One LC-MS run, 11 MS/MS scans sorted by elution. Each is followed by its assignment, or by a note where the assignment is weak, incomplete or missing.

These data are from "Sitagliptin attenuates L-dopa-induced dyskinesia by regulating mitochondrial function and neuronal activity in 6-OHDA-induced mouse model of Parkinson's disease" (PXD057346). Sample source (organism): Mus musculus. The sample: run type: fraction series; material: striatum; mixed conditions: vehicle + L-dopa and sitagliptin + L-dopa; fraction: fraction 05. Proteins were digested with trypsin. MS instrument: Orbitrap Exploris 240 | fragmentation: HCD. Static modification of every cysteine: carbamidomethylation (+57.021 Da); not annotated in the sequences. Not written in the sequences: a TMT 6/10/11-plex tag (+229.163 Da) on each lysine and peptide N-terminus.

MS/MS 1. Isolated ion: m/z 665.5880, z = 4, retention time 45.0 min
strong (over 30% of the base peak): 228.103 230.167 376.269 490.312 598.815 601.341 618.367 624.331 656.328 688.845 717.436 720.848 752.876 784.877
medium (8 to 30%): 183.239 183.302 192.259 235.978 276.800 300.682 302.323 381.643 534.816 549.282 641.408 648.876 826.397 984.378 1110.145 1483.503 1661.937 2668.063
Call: M[+31.9898]SMKEVDEQM[+15.9949]LNVQNK
How sure: 0.45
Could also be: MSM[+31.9898]KEVDEQM[+15.9949]LNVQNK - 0.40
Marked peaks, assuming the first: cleaved tag at 230.17, y1 at 376.27, y2 at 490.31, b5++ at 549.28, b6++ at 598.82, y3-NH3 at 601.34, y3 at 618.37, b7++ at 656.33, y4 at 717.44, b8++ at 720.85, b9++ at 784.88

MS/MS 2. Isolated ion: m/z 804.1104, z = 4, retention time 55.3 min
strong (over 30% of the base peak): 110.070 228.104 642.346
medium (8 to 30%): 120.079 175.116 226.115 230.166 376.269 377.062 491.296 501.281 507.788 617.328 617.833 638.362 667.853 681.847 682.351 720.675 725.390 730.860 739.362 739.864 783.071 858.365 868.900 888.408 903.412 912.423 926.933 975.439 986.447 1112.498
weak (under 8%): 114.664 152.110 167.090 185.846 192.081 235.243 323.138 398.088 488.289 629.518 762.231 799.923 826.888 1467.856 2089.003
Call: EKASETEEN[+0.9840]GSDSFMHSMDPQLER
How sure: 0.85
Could also be: another sequence or form - 0.15
Mass error: -16.1 ppm; Intensity explained: 54%; Bond coverage: 10 of 23
Marked peaks: imm. H at 110.07, imm. F at 120.08, y1 at 175.12, internal-PQ at 226.12, cleaved tag at 230.17, b7++ at 617.33, b7++ isotope at 617.83, y5 at 642.35, b8++ at 681.85, b9++ at 739.36, b9++ isotope at 739.86, b12++ at 868.90, y7 at 888.41, b13-H2O++ at 903.41, b13++ at 912.42, y8 at 975.44, y9 at 1112.50

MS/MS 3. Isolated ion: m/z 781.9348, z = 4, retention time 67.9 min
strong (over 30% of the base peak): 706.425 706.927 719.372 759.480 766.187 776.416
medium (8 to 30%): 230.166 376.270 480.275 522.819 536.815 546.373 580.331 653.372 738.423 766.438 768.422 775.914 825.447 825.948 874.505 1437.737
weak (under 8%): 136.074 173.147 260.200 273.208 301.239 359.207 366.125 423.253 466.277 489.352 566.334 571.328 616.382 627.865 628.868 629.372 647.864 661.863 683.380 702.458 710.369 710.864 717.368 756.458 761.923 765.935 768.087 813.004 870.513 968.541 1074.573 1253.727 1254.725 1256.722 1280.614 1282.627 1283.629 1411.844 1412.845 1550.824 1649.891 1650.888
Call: EKENLSYDLVPM[+15.9949]KN[+0.9840]GGVGIK
How sure: 0.95
Mass error: -17.9 ppm; Intensity explained: 73%; Bond coverage: 16 of 19
Marked peaks: imm. Y at 136.07, cleaved tag at 230.17, b1 at 359.21, internal-SYD at 366.13, y1 at 376.27, b3++ at 423.25, b4++ at 480.28, y2 at 489.35, b5++ at 536.82, y3 at 546.37, b6-H2O++ at 571.33, b6++ at 580.33, y8++ at 616.38, b7++ at 661.86, y5 at 702.46, y10-CH4SO++ at 706.43, y10-CH4SO++ isotope at 706.93, b8-H2O++ at 710.37, b8-NH3++ at 710.86, internal-PM[+15.9949]KN[+0.9840] at 717.37, b8++ at 719.37, y10++ at 738.42, y6 at 759.48, p-CH4SO++++ at 765.94, b9++ at 775.91, b9++ isotope at 776.42, b10++ at 825.45, b10++ isotope at 825.95, y7 at 874.51, y10-CH4SO at 1411.84, y10-CH4SO isotope at 1412.85, b8 at 1437.74, b9 at 1550.82, b10 at 1649.89, b10 isotope at 1650.89

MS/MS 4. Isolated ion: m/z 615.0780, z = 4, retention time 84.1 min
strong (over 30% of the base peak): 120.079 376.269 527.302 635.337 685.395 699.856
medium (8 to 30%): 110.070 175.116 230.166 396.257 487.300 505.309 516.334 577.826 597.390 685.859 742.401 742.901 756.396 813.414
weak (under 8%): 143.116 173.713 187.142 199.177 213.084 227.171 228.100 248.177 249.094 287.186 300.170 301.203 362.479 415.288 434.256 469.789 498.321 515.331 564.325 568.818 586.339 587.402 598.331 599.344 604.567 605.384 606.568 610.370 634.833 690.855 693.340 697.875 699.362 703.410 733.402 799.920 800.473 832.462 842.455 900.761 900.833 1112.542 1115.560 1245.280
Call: unidentified

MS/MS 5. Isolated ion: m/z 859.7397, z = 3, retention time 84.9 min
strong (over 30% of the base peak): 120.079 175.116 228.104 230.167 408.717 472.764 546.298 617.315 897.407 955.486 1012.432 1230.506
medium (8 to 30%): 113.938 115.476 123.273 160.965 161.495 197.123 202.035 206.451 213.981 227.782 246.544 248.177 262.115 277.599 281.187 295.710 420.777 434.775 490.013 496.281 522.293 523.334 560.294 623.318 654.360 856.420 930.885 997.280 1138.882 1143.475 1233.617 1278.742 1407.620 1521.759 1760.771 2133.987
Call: SVREDGVFNISMDNTCSLFR selected as M+1
How sure: 0.90
Intensity explained: 44%; Bond coverage: 9 of 19
Marked peaks: imm. F at 120.08, y1 at 175.12, cleaved tag at 230.17, b5++ at 408.72, y4 at 522.29, b8++ at 560.29, b9++ at 617.32, b6-NH3 at 856.42, y7 at 897.41, b7-NH3 at 955.49, y8 at 1012.43, y9 at 1143.48, y10 at 1230.51, b9 at 1233.62, y15 at 1760.77

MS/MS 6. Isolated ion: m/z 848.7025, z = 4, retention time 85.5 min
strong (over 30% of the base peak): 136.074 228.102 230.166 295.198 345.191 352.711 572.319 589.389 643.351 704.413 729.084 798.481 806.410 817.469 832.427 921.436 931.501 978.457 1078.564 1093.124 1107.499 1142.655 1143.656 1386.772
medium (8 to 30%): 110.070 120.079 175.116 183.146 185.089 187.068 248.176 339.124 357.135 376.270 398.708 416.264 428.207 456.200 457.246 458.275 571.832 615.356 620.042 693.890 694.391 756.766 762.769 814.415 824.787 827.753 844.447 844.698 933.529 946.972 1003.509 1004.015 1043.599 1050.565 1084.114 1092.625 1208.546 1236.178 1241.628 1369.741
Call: DINAYN[+0.9840]GETPTEKLPFPIIDDKGR
How sure: 0.99
Mass error: -13.9 ppm; Intensity explained: 66%; Bond coverage: 15 of 23
Marked peaks: imm. F at 120.08, imm. Y at 136.07, y1 at 175.12, internal-GE at 187.07, cleaved tag at 230.17, y3++ at 295.20, b1 at 345.19, y4++ at 352.71, b2 at 458.28, y8++ at 571.83, b3 at 572.32, y3 at 589.39, a4 at 615.36, b4 at 643.35, y10++ at 693.89, y10++ isotope at 694.39, y4 at 704.41, internal-PTEKL at 798.48, b5 at 806.41, p-NH3++++ at 844.45, p-NH3++++ isotope at 844.70, b6 at 921.44, b13++ at 946.97, b7 at 978.46, b14++ at 1003.51, b14++ isotope at 1004.02, y15-NH3++ at 1084.11, y15++ at 1092.63, b8 at 1107.50, y8 at 1142.66, y8 isotope at 1143.66, b9 at 1208.55, y18++ at 1236.18, y10-NH3 at 1369.74, y10 at 1386.77

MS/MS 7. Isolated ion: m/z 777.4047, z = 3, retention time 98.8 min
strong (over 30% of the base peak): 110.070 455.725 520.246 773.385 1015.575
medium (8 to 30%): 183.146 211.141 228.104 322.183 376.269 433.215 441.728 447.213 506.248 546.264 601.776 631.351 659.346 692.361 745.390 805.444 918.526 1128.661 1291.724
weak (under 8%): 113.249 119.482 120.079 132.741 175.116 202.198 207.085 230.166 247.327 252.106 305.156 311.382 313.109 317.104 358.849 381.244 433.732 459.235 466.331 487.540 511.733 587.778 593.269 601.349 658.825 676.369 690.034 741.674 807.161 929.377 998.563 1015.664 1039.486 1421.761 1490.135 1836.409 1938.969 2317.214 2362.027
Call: DNSLNHEYLPILGLAEFR
How sure: 0.99
Mass error: -14.9 ppm; Intensity explained: 78%; Bond coverage: 13 of 17; Peptide ends: one end was not made by the enzyme
Marked peaks: imm. H at 110.07, imm. F at 120.08, y1 at 175.12, internal-LP-CO at 183.15, internal-LP at 211.14, cleaved tag at 230.17, internal-NH at 252.11, y2-NH3 at 305.16, y2 at 322.18, internal-PILG at 381.24, y3-H2O at 433.22, b6-NH3++ at 447.21, b6++ at 455.73, b2 at 459.24, b7-NH3++ at 511.73, b7++ at 520.25, b3 at 546.26, b8-NH3++ at 593.27, b8++ at 601.78, a4 at 631.35, b4 at 659.35, y6 at 692.36, a5 at 745.39, b5 at 773.39, y7 at 805.44, y8 at 918.53, y9 at 1015.58, b7 at 1039.49, y10 at 1128.66, y11 at 1291.72

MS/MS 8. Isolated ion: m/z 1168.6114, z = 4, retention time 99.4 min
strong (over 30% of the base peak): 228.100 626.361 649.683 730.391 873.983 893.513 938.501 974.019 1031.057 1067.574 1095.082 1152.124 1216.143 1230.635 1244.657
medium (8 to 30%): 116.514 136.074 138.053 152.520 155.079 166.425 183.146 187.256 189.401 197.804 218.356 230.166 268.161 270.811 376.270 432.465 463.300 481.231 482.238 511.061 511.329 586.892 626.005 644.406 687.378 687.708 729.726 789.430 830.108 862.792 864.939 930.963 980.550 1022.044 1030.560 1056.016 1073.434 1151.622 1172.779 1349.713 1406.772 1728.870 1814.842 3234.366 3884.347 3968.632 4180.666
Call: KKLDDQSEDEALELEGPLIMPGSGSIYSSPGLYSK selected as M+1
How sure: 0.99
Intensity explained: 77%; Bond coverage: 19 of 34
Marked peaks: imm. Y at 136.07, internal-GP at 155.08, cleaved tag at 230.17, internal-GPL at 268.16, y1 at 376.27, y2 at 463.30, b4++ at 586.89, b10+++ at 626.01, y3 at 626.36, b5++ at 644.41, b11+++ at 649.68, b12+++ at 687.38, b12+++ isotope at 687.71, b13+++ at 730.39, b16+++ at 830.11, y15++ at 864.94, b9++ at 873.98, y6 at 893.51, b10++ at 938.50, b11++ at 974.02, y7 at 980.55, b12-NH3++ at 1022.04, b12++ at 1030.56, b12++ isotope at 1031.06, y8 at 1067.57, b13++ at 1095.08, b14++ at 1151.62, b14++ isotope at 1152.12, b4 at 1172.78, b15++ at 1216.14, y9 at 1230.64, b16++ at 1244.66, b18++ at 1349.71, y15 at 1728.87

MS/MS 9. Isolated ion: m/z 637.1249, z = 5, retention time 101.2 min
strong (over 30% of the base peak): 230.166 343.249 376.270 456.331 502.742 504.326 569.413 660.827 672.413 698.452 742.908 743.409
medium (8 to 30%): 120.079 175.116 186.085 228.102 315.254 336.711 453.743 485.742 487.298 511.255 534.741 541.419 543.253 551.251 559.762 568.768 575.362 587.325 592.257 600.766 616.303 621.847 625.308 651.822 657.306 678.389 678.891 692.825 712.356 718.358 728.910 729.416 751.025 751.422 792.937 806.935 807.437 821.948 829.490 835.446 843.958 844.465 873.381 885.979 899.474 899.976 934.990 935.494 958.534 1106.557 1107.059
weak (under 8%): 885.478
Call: unidentified

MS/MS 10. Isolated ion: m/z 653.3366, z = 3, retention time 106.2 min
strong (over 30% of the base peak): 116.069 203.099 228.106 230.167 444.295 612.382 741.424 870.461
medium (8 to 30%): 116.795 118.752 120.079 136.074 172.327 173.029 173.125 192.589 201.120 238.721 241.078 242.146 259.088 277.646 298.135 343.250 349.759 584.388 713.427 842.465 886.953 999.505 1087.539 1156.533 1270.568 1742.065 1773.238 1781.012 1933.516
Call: LTPAEEESN[+0.9840]SLQLLSP
How sure: 0.65
Could also be: LTPAEEESNSLQ[+0.9840]LLSP - 0.10; LTPAEEESNSLQLLSP selected as M+1 - 0.10
Marked peaks, assuming the first: y1 at 116.07, internal-SL-CO at 173.13, internal-SL at 201.12, y2 at 203.10, cleaved tag at 230.17, internal-EE-H2O at 241.08, internal-LQ at 242.15, internal-EE at 259.09, internal-PAE at 298.14, b1 at 343.25, b2 at 444.30, a4 at 584.39, b4 at 612.38, a5 at 713.43, b5 at 741.42, a6 at 842.47, b6 at 870.46, b7 at 999.51

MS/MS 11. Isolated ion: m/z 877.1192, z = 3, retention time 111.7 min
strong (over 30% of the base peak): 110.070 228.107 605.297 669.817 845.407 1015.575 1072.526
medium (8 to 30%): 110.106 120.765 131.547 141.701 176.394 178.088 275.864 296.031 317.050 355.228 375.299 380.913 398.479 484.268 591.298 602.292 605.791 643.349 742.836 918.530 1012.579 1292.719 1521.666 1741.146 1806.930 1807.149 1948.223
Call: IANDN[+0.9840]SLNHEYLPILGLAEFR
How sure: 0.80
Could also be: another sequence or form - 0.20
Marked peaks: imm. H at 110.07, internal-LGLA at 355.23, b9++ at 605.30, b4 at 643.35, b10++ at 669.82, b11-NH3++ at 742.84, b6 at 845.41, y8 at 918.53, y9 at 1015.58, b8 at 1072.53